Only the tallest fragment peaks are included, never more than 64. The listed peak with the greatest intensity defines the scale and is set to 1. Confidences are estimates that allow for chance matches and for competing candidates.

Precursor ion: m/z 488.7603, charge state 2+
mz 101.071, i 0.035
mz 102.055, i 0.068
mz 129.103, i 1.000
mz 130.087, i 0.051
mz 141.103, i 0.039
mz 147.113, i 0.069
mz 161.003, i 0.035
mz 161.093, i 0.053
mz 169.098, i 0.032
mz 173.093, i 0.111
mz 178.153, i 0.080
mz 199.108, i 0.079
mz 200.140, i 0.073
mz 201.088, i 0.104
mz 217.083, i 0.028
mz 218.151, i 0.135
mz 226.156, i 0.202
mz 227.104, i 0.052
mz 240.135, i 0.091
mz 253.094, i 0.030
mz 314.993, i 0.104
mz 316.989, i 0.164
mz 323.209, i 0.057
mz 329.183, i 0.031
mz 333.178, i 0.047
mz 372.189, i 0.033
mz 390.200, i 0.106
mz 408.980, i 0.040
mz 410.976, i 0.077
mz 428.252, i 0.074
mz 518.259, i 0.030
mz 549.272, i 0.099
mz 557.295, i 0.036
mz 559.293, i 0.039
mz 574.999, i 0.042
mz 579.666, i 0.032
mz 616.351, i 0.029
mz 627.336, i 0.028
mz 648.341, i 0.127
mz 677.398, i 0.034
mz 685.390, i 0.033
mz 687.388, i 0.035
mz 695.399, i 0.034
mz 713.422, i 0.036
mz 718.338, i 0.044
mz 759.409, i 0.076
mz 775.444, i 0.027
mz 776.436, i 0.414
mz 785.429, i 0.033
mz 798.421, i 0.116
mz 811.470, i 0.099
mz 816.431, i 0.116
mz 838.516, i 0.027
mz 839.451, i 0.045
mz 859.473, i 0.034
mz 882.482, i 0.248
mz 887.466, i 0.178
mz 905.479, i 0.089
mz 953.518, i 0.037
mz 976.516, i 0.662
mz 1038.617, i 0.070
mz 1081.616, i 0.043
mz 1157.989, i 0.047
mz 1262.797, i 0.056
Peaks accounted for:
| m/z | ion |
|---|---|
| 161.093 | y2 |
| 549.272 | y5 |
| 648.341 | y6 |
| 776.436 | y7 |
| 905.479 | y8 |
| 201.088 | b2 |
| 329.183 | b3 |
| 428.252 | b4 |
| 557.295 | b5 |
| 685.390 | b6 |
| 816.431 | b7 |
| 887.466 | b8 |
| 759.409 | y7-NH3 |
| 798.421 | b7-H2O |
| 173.093 | a2 |
| 859.473 | a8 |
| 976.516 | parent |
| 102.055 | immonium E |
Sequences that fit:
1. AEKVEKMAA | 99%
Modifications: none
Chemical formula: C41H73N11O14S
Precursor mass error: +0.1 ppm
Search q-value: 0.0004
Taxon: Homo sapiens
Order taken from the database: none

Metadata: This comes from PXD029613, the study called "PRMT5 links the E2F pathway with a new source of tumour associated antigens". The sample was prepared from Homo sapiens. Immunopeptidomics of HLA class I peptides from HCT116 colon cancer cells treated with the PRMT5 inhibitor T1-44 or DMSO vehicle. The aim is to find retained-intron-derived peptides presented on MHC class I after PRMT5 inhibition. Experimental condition: strain: HCT116; material: colon cancer cells. Enzyme field: none; sample not digested. The mass spectrometer used for acquisition was Orbitrap Fusion Lumos.